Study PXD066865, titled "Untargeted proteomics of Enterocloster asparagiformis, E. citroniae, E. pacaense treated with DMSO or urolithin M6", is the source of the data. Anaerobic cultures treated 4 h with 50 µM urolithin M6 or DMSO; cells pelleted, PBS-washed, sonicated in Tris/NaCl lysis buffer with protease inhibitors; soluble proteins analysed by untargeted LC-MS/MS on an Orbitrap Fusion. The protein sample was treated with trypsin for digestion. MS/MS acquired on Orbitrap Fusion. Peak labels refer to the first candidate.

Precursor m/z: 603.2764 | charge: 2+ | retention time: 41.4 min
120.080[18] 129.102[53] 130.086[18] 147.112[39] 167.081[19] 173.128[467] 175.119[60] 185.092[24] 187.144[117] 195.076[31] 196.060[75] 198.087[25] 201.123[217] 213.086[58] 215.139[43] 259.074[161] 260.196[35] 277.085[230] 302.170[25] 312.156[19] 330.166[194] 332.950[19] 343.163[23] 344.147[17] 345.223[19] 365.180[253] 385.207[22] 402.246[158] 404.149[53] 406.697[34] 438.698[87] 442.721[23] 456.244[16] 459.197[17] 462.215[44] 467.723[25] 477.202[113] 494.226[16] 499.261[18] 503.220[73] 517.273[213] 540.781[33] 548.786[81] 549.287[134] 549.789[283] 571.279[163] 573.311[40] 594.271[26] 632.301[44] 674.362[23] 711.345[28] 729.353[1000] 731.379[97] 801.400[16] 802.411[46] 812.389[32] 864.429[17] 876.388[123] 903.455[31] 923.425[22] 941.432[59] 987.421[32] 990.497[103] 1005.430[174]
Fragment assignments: y1 +R at 175.119 | y3 +AV at 345.223 | y4 +G at 402.246 | y5 +N[Deamidated] at 517.273 | y6 +D at 632.301 | y7 +P at 729.353 | y7(2+) at 365.180 | y8 +M[Oxidation] at 876.388 | y8(2+) at 438.698 | y9 +E at 1005.430 | y9(2+) at 503.220 | b2 +TV at 201.123 | b3 +E at 330.166 | b4 +M[Oxidation] at 477.202 | y7-H2O at 711.345 | y8-CH4SO at 812.389 | y8-CH4SO(2+) at 406.697 | y9-CH4SO at 941.432 | y9-H2O at 987.421 | b3-H2O at 312.156 | a2 at 173.128 | a3 at 302.170 | prec-CH4SO(2+) at 571.279 | prec-H2O(2+) at 594.271 | internal PD-CO at 185.092 | internal PD at 213.086 | internal EM[Oxidation]-H2O at 259.074 | internal EM[Oxidation] at 277.085 | internal N[Deamidated]GAV at 343.163
Candidate sequences:
1) TVEM[Oxidation]PDN[Deamidated]GAVR | almost certain, 99%
Modified residues: oxidation on M4 and deamidation on N7; Calculated mass: 1204.5394 Da; Share of listed intensity explained: 71%; Backbone bonds with an ion: 8 of 10; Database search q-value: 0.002; Neutral mass: 1204.538 Da; Residues whose order the peaks leave open: T1-V2, A9-V10